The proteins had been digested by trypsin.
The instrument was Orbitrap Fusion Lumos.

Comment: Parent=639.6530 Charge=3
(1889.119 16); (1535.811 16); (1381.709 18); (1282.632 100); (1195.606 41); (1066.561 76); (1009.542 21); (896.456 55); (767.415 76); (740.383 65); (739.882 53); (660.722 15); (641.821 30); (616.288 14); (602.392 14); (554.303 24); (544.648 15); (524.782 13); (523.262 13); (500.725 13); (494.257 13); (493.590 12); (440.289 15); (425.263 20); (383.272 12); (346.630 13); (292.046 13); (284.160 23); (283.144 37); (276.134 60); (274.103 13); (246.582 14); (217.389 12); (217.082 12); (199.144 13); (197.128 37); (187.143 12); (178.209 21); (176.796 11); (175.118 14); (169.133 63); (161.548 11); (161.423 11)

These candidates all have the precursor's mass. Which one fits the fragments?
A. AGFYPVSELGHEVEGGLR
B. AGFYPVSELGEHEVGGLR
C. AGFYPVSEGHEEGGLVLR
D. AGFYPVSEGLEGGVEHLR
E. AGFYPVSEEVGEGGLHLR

AGFYPVSEGLEGGVEHLR, option D. Matched b and y ions per candidate: 9 for A, 10 for B, 9 for C, 13 for D and 9 for E.

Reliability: very strong
Assigned peaks: [(175.118, "y1 +R"), (425.263, "y3 +HL"), (554.303, "y4 +E"), (767.415, "y7 +GGV"), (896.456, "y8 +E"), (1009.542, "y9 +L"), (1066.561, "y10 +G"), (1195.606, "y11 +E"), (1282.632, "y12 +S"), (641.821, "y12++"), (1381.709, "y13 +V"), (739.882, "y14++ +P"), (276.134, "b3 +AGF"), (524.782, "y10-H2O++"), (169.133, "internal PV-CO"), (197.128, "internal PV"), (217.082, "internal SE"), (274.103, "internal SEG"), (284.160, "internal PVS"), (740.383, "y14++ M+1")]